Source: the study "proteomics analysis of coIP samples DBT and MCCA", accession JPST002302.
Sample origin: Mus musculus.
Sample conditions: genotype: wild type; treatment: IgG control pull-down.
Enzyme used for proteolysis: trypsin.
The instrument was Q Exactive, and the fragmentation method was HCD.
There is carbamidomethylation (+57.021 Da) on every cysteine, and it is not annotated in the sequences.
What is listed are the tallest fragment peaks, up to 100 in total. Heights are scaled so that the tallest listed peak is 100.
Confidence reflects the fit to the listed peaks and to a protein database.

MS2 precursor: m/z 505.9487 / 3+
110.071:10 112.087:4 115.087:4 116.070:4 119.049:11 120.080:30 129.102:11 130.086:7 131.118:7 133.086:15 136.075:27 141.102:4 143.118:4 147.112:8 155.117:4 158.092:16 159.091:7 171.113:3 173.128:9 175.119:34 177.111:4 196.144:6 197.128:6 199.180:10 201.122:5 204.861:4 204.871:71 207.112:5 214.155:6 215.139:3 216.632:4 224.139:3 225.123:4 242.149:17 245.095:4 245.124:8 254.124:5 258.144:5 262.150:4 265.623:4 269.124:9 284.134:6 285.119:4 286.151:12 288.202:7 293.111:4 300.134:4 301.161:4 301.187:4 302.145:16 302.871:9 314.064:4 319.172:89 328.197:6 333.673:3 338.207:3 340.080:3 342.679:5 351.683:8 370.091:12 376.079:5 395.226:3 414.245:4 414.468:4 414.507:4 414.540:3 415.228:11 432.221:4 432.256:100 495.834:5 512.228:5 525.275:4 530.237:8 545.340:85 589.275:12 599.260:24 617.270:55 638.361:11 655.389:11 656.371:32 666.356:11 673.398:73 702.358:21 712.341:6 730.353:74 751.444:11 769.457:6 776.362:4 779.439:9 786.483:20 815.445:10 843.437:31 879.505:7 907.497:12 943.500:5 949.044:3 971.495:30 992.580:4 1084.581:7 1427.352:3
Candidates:
* ERPM(ox)SLLQLLGSR (prob. 99%)
Mass error: +0.2 ppm
Cleavages seen: 10 of 12
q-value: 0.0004
Source protein: Solute carrier family 2, facilitated glucose transporter member 4 (Slc2a4, P14142)
Residues: 270-282
Species: Mus musculus
Precursor neutral mass: 1514.824 Da
Stretches of unproven order: E1-R2, P3-M4
Peak assignments: R-NH3 immonium = 112.087, int LG-CO = 143.118, y1-NH3 = 158.092, int LG = 171.113, int SL-CO = 173.128, y1 = 175.119, int SL = 201.122, int LQ-CO = 214.155, y4++ = 216.632, int LQ = 242.149, int PM(ox) = 245.095, y2-NH3 = 245.124, int LGS = 258.144, y2 = 262.150, b4++ = 265.623, b2-NH3 = 269.124, b2 = 286.151, b5-H2O++ = 300.134, y3-H2O = 301.161, y3-NH3 = 302.145, y3 = 319.172, y6-H2O++ = 328.197, y4-H2O = 414.245, y4-NH3 = 415.228, y4 = 432.256, b4-H2O = 512.228, b4 = 530.237, y5 = 545.340, a5 = 589.275, b5-H2O = 599.260, b5 = 617.270, y6-H2O = 655.389, y6-NH3 = 656.371, b6-CH4SO = 666.356, y6 = 673.398, a6 = 702.358, b6-H2O = 712.341, b6 = 730.353, y7-NH3 = 769.457, b7-CH4SO = 779.439, y7 = 786.483, a7 = 815.445, b7 = 843.437, b8-CH4SO = 907.497, a8 = 943.500, b8 = 971.495, b9 = 1084.581